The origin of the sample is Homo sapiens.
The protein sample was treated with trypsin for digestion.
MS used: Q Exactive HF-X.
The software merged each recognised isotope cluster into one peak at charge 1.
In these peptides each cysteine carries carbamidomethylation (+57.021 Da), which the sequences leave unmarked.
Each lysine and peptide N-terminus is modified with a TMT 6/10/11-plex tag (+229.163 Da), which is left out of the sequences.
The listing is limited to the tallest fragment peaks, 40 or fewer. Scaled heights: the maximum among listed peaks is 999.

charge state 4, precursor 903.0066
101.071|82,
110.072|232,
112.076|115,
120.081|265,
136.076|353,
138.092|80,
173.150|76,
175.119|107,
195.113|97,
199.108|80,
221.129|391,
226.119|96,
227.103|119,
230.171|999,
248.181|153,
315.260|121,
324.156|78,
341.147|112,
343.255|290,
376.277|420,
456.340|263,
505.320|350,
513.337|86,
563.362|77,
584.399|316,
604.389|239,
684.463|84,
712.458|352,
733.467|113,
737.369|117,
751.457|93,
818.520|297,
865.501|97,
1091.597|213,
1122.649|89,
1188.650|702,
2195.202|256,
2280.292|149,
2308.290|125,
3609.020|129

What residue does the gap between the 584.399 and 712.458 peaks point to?
Here the gap is 128.059, a match for glutamine (Q) with its residue mass of 128.059.

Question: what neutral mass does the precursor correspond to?
That works out to 3607.997 Da: (m/z − 1.00728) × 4.

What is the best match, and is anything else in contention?
1. LIQQPQNASMFVNRPALGILPPENFVEK | secure, 99%

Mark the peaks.
immonium Q: 101.071
immonium F: 120.081
int PP: 195.113
int PE-CO: 199.108
int QP: 226.119
int PE: 227.103
whole tag: 230.171
a1+: 315.260
int PPE: 324.156
int PEN: 341.147
b1+: 343.255
y1+: 376.277
b2+: 456.340
y2+: 505.320
b3+: 584.399
y3+: 604.389
a4+: 684.463
b4+: 712.458
y4+: 751.457
y5+: 865.501
y7+: 1091.597
b8+: 1122.649
y8+: 1188.650
b18+: 2195.202
a19+: 2280.292
b19+: 2308.290
p+: 3609.020